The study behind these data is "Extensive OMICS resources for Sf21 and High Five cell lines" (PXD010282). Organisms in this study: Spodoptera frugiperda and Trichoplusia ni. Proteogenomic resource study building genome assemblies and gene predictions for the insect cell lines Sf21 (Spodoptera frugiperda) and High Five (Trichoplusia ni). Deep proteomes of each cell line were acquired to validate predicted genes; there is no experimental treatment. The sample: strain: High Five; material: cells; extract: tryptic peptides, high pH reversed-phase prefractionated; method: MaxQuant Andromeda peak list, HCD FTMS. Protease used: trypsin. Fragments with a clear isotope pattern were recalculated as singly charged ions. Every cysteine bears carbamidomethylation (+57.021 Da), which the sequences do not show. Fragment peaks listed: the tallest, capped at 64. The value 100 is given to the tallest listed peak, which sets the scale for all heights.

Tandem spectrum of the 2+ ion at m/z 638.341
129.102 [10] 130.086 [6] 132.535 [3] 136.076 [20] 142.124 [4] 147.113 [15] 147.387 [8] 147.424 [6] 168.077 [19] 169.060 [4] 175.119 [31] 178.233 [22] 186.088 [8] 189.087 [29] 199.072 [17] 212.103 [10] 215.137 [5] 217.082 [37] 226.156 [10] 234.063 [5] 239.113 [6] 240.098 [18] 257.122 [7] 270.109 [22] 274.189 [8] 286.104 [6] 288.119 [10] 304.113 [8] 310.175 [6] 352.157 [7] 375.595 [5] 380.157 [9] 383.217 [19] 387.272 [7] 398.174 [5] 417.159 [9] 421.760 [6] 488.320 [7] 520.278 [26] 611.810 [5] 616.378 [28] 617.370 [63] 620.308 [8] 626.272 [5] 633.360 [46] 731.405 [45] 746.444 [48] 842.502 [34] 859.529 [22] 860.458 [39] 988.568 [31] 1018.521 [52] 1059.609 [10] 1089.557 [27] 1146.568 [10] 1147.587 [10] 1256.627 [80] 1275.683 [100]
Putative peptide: DTAELLIHHAR (confidence 0.99)
Formula: C55H90N18O17
Calculated mass: 1274.6731 Da
Explained intensity: 44%
Cleavages seen: 8 of 10
Ion assignments:
mz,ion
175.12,y(1)
189.09,a(2)
199.07,b(2)-H2O
217.08,b(2)
270.11,b(3)-H2O
288.12,b(3)
383.22,y(3)
417.16,b(4)
421.76,y(7)-NH3^2
520.28,y(4)
633.36,y(5)
746.44,y(6)
842.50,y(7)-NH3
859.53,y(7)
988.57,y(8)
1059.61,y(9)
1275.68,prec